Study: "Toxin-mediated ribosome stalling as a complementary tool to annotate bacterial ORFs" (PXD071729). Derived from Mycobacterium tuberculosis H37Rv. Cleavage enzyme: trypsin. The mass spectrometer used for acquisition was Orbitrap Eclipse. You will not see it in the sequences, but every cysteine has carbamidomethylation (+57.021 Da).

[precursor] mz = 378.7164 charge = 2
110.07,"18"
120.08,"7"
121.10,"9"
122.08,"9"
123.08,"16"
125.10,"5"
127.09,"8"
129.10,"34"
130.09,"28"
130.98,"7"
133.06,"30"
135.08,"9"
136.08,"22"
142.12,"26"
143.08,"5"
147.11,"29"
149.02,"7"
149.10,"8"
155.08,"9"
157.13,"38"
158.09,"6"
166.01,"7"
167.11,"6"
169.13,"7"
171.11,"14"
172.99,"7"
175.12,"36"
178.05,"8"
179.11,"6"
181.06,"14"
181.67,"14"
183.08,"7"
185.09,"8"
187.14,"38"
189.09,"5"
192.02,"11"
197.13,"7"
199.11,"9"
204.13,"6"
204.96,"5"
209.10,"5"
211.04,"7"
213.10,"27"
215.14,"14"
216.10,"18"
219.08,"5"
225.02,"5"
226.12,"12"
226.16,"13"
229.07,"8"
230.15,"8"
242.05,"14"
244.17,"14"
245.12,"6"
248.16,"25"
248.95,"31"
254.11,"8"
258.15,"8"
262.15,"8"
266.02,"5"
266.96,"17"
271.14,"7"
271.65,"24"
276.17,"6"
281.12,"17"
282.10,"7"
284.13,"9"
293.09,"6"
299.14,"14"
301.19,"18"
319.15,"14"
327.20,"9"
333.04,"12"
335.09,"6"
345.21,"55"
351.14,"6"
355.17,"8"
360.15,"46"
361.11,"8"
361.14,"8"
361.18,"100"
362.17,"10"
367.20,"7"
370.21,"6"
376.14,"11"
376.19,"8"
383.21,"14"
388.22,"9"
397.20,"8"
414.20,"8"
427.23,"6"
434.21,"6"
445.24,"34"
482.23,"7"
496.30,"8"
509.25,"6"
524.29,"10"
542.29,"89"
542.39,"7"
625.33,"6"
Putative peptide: ITPGSGPK (confidence 99%)
Modified residues: none | Share of listed intensity explained: 27% | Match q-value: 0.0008 | Protein match: 4-aminobutyrate aminotransferase (gabT, P9WQ79) | Protein positions: 111-118 | Protein's organism: Mycobacterium tuberculosis | Stretches of unproven order: I1-T2
Fragment assignments: y1 (147.11); y2 (244.17); y3 (301.19); y4 (388.22); y5 (445.24); y6 (542.29); y6^2 (271.65); b2 (215.14); y1-18 (129.10); y1-17 (130.09); y2-18 (226.16); y4-18 (370.21); y5-18 (427.23); y6-18 (524.29); y7-18 (625.33); b2-18 (197.13); a2 (187.14); internal PGSG (299.14)